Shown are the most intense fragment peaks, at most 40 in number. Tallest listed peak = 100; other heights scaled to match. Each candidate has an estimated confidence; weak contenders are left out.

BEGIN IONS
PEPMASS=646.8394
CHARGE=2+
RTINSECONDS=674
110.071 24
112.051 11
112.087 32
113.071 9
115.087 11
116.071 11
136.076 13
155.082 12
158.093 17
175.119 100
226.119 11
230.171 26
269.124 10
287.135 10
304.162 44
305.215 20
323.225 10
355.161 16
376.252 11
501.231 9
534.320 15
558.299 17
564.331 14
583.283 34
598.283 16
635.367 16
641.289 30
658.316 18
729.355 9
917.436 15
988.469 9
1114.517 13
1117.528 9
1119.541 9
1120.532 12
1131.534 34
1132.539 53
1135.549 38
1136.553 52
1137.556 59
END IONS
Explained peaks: y1 = 175.119, y2 = 304.162, y6 = 658.316, y7 = 729.355, y9 = 917.436, b1 = 376.252, b3 = 564.331, b4 = 635.367, y1-NH3 = 158.093, y2-NH3 = 287.135, y6-NH3 = 641.289, internal-APG = 226.119, internal-PGAE = 355.161, R-NH3 immonium = 112.087, cleaved tag = 305.215
Possible sequences:
1. (tmtpro)-ASTAPGAEER	confident
Mass error: -3.9 ppm
Share of listed intensity explained: 41%
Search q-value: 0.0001
Measured neutral mass: 1291.664 Da

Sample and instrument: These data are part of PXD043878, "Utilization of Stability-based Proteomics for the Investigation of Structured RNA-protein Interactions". Species of origin: Homo sapiens. Conditions of this sample: strain: LNCaP; material: nuclear lysate. Proteins were digested with trypsin. Spectra were acquired by HCD fragmentation; the instrument was Orbitrap Exploris 480.